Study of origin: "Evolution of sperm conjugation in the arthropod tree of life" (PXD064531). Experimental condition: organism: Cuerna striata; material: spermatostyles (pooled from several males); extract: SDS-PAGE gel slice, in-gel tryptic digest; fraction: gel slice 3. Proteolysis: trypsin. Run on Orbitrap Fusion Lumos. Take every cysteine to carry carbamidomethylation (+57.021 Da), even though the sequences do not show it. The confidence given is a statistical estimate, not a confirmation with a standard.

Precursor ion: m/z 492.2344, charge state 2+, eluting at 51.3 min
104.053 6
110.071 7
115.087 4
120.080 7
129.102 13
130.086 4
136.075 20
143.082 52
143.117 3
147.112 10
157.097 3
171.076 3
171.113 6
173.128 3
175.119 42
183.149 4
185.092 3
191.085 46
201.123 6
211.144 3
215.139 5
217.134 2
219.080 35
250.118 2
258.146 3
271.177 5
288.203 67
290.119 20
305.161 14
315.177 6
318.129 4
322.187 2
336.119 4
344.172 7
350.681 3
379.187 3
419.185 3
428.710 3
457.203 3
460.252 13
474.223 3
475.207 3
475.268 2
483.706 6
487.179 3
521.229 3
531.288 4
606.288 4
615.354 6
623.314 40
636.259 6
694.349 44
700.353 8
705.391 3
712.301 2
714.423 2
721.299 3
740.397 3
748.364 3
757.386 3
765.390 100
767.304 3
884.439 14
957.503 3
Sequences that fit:
  SMAAYGN(+0.98)LR, almost certain
Modifications: deamidation on N7
Molecular formula: C41H66N12O14S
Bond coverage: 6 of 8
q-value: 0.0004
Precursor neutral mass: 982.454 Da
Residues whose order the peaks leave open: S1-M2, G6-N7
Explained peaks: 765.39 is y7; 288.20 is y2; 143.08 is int(AA); 191.09 is a2; 694.35 is y6; 175.12 is y1; 623.31 is y5; 219.08 is b2; 136.08 is imm(Y); 290.12 is b3; 460.25 is y4; 104.05 is imm(M); 271.18 is y2-NH3; 115.09 is int(AA-CO); 606.29 is y5-NH3; 336.12 is int(YGN(+0.98)); 748.36 is y7-NH3